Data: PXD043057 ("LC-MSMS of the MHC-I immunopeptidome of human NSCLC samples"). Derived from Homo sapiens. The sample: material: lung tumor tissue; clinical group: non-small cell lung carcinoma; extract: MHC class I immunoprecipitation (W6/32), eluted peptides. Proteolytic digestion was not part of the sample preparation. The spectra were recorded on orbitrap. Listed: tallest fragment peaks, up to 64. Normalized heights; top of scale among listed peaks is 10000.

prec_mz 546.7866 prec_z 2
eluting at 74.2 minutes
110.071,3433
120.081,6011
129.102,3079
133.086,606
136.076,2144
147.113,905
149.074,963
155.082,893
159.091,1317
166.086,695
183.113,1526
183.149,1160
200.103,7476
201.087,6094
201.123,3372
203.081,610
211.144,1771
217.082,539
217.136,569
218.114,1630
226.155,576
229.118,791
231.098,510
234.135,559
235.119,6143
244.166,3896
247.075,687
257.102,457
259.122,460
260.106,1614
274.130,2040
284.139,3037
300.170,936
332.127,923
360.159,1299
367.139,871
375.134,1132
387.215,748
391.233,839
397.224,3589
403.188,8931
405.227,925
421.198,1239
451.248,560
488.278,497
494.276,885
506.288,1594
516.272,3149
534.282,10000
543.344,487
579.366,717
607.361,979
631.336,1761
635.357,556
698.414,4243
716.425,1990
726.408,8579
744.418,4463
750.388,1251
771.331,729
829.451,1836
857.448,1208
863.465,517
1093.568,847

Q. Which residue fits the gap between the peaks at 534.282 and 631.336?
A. Difference 97.054, in line with proline (P) (residue mass 97.053).

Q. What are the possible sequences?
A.
#1 HPWLPLMQA (prob. 0.99)

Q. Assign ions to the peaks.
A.
534.282 b4
403.188 b3-18
726.408 b6-18
200.103 y2-18
235.119 b2
201.087 y2-17
744.418 b6
397.224 internal PWL
110.071 H immonium
516.272 b4-18
284.139 internal PW
716.425 a6
211.144 internal LP
631.336 b5
218.114 y2
260.106 internal MQ
506.288 a4
159.091 W immonium
421.198 b3
857.448 b7-18
183.149 internal LP-28
607.361 internal PWLPL
300.170 internal WL
332.127 y3-17
494.276 internal PWLP

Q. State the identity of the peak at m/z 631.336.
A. Identity of m/z 631.336: b5 - the first 5 residues (HPWLP), charge 1+.

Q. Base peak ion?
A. Ion: b4. m/z: 534.282. Corresponds to the first 4 residues (HPWL), charge 1+.

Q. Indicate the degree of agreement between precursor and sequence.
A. The deviation from the calculated m/z of 546.7866 is 0.0 ppm.

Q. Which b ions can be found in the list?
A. b2, b3, b4, b5 and b6.